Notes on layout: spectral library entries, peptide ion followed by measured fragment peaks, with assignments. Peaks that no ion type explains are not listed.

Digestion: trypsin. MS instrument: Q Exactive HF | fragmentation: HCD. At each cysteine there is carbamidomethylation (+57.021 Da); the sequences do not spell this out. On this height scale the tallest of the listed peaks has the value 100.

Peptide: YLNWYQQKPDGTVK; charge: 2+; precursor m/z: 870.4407
-----
	(129.103,28%) (y1-H2O)
	(130.087,17%) (y1-NH3)
	(136.076,88%) (immonium Y)
	(147.113,27%) (y1)
	(159.092,19%) (immonium W)
	(228.135,7%) (int(LN))
	(246.181,14%) (y2)
	(249.160,84%) (a2)
	(257.125,6%) (int(QQ))
	(257.162,5%) (int(QK))
	(273.135,36%) (int(NW-CO))
	(277.155,56%) (b2)
	(292.130,10%) (int(YQ))
	(301.130,23%) (int(NW))
	(322.154,7%) (int(WY-CO))
	(350.150,6%) (int(WY))
	(371.156,9%) (int(PDGT))
	(386.241,9%) (y4-H2O)
	(391.198,72%) (b3)
	(404.251,39%) (y4)
	(414.217,5%) (int(LNW))
	(420.187,8%) (int(YQQ))
	(464.194,22%) (int(NWY))
	(470.227,8%) (int(PDGTV))
	(519.278,6%) (y5)
	(549.284,21%) (a4)
	(560.253,6%) (b4-NH3)
	(577.276,15%) (b4)
	(582.308,10%) (y10^2)
	(598.321,18%) (y6-H2O)
	(616.332,100%) (y6)
	(666.836,6%) (y11-NH3^2)
	(675.350,10%) (y11^2)
	(723.858,6%) (y12-NH3^2)
	(732.369,21%) (y12^2)
	(740.342,5%) (b5)
	(744.427,38%) (y7)
	(788.906,8%) (y13^2)
	(851.374,5%) (b6-NH3)
	(854.474,10%) (y8-H2O)
	(855.460,20%) (y8-NH3)
	(872.482,18%) (y8)
	(982.537,9%) (y9-H2O)
	(983.523,31%) (y9-NH3)
	(1000.545,24%) (y9)
	(1145.602,6%) (y10-H2O)
	(1146.590,5%) (y10-NH3)
	(1163.608,53%) (y10)
	(1349.688,13%) (y11)
	(1463.729,10%) (y12)
-----
Confidence: almost certain

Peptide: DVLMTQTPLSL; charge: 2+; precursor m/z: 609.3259
-----
	(86.097,100%) (immonium L/I)
	(101.072,6%) (immonium Q)
	(104.053,8%) (immonium M)
	(132.102,31%) (y1)
	(171.113,5%) (int(TP-CO))
	(183.150,22%) (int(PL-CO))
	(187.108,51%) (a2)
	(199.108,6%) (int(TP))
	(201.124,26%) (y2-H2O)
	(211.145,21%) (int(PL))
	(212.104,14%) (int(TQ-H2O))
	(215.103,52%) (b2)
	(217.137,10%) (int(LM-CO))
	(219.134,50%) (y2)
	(230.114,12%) (int(TQ))
	(245.132,5%) (int(LM))
	(298.176,12%) (int(PLS))
	(328.189,29%) (b3)
	(331.161,9%) (int(TQT))
	(411.261,9%) (y4-H2O)
	(429.274,22%) (y4)
	(459.227,5%) (b4)
	(462.203,5%) (int(MTQT))
	(530.318,6%) (y5)
	(771.366,7%) (b7-H2O)
-----
Confidence: almost certain